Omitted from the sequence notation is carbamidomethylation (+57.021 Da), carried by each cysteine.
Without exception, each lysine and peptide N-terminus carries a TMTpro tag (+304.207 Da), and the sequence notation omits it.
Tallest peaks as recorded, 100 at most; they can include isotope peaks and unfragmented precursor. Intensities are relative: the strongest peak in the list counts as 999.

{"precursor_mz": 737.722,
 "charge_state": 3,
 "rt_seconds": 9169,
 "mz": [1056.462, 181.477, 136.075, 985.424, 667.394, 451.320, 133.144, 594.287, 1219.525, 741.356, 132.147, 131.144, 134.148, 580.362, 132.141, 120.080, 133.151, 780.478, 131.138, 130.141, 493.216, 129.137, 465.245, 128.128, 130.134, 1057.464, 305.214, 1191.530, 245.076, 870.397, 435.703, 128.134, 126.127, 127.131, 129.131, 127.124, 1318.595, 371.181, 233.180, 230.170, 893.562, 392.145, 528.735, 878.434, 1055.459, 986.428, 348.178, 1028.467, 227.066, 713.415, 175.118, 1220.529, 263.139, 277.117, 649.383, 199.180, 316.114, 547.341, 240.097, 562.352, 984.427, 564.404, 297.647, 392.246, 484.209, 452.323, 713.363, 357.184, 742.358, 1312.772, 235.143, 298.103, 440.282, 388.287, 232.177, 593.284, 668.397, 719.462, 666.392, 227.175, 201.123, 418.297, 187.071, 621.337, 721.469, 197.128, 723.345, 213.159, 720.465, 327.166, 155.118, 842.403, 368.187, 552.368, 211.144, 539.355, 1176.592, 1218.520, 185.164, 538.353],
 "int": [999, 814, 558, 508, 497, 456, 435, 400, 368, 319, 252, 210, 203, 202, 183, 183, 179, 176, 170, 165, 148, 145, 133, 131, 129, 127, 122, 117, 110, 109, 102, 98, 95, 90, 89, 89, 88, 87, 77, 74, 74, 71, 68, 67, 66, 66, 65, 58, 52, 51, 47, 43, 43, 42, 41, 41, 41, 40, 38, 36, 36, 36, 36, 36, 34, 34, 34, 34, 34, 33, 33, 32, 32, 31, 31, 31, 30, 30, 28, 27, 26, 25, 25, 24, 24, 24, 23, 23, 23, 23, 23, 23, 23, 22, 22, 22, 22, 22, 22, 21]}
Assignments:
  451.320 y1
  580.362 y2
  667.394 y3
  780.478 y4
  893.562 y5
  465.245 b1
  594.287 b2
  741.356 b3
  870.397 b4
  985.424 b5
  1056.462 b6
  1219.525 b7
  1318.595 b8
  562.352 y2-H2O
  649.383 y3-H2O
  723.345 b3-H2O
  713.363 a3
  842.403 a4
  1028.467 a6
  1191.530 a7
  185.164 int(VL-CO)
  187.071 int(DA)
  199.180 int(LL-CO)
  201.123 int(LS)
  213.159 int(VL)
  227.175 int(LL)
  235.143 int(YV-CO)
  245.076 int(Q[Deamidated]D)
  263.139 int(YV)
  277.117 int(EF)
  316.114 int(Q[Deamidated]DA)
  392.145 int(FQ[Deamidated]D)
  120.080 imm F
  136.075 imm Y
  305.214 whole tag
  126.127 reporter ion
  127.124 reporter ion
  127.131 reporter ion
  128.128 reporter ion
  128.134 reporter ion
  129.131 reporter ion
  129.137 reporter ion
  130.134 reporter ion
  130.141 reporter ion
  131.138 reporter ion
  131.144 reporter ion
  132.141 reporter ion
  132.147 reporter ion
  133.144 reporter ion
  133.151 reporter ion
  134.148 reporter ion
  452.323 y1 13C
  668.397 y3 13C
  742.358 b3 13C
  986.428 b5 13C
  1057.464 b6 13C
  1220.529 b7 13C
Putative peptide: CEFQ[Deamidated]DAYVLLSEK
Confidence: 99%
Chemical formula: C87[13C]14H157N17[15N]4O31S
Matched intensity: 78%
Cleavages seen: 12 of 12
Precursor neutral mass: 2210.144 Da
Residues the ladder does not order: none

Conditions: Organisms in this study: Homo sapiens and Mus musculus. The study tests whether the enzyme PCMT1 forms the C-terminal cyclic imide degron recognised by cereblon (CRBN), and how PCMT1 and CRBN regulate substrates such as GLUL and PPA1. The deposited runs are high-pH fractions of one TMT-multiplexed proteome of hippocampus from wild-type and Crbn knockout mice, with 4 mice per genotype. Enzyme: trypsin. Tandem mass spectra were obtained on Orbitrap Eclipse by means of HCD fragmentation.